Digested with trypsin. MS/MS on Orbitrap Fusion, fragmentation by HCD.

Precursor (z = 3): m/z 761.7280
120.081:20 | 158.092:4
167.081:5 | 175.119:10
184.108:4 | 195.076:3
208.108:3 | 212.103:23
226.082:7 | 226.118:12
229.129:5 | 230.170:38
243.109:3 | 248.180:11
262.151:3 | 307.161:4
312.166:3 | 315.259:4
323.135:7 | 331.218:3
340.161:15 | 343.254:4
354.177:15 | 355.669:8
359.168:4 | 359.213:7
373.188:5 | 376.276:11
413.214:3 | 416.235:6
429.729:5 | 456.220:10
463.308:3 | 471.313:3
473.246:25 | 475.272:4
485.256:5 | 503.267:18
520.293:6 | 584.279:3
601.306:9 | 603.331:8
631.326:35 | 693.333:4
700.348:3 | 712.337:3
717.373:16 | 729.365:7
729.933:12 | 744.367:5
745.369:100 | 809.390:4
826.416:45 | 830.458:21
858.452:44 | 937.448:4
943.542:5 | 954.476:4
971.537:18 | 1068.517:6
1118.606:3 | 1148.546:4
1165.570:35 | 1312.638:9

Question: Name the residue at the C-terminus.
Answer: Arginine [R].

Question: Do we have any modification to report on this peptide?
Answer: Yes. To be listed: a TMT 6/10/11-plex tag on the N-terminus.

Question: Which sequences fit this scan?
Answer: [TMT6plex]-EGSQNLLFPNQPQQPNSR
How sure: firm, 99%
Runners-up: nothing close

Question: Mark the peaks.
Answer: 120.081 -> immonium F, 158.092 -> y1-NH3, 175.119 -> y1, 184.108 -> int(PN-CO), 212.103 -> int(PN), 226.118 -> int(QP), 230.170 -> cleaved tag, 243.109 -> int(QN), 262.151 -> y2, 331.218 -> a1, 340.161 -> int(PNQ), 354.177 -> int(QPQ), 359.168 -> y3-NH3, 359.213 -> b1, 416.235 -> b2, 456.220 -> y4-NH3, 473.246 -> y4, 475.272 -> a3, 485.256 -> b3-H2O, 503.267 -> b3, 584.279 -> y5-NH3, 601.306 -> y5, 603.331 -> a4, 631.326 -> b4, 693.333 -> int(PNQPQQ), 712.337 -> y6-NH3, 717.373 -> a5, 729.365 -> y6, 745.369 -> b5, 809.390 -> y7-NH3, 826.416 -> y7, 830.458 -> a6, 858.452 -> b6, 937.448 -> y8-NH3, 943.542 -> a7, 954.476 -> y8, 971.537 -> b7, 1068.517 -> y9, 1118.606 -> b8, 1148.546 -> y10-NH3, 1165.570 -> y10, 1312.638 -> y11

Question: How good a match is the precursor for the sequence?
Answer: The calculated m/z equals 761.7275; accordingly, the error equals +0.7 ppm.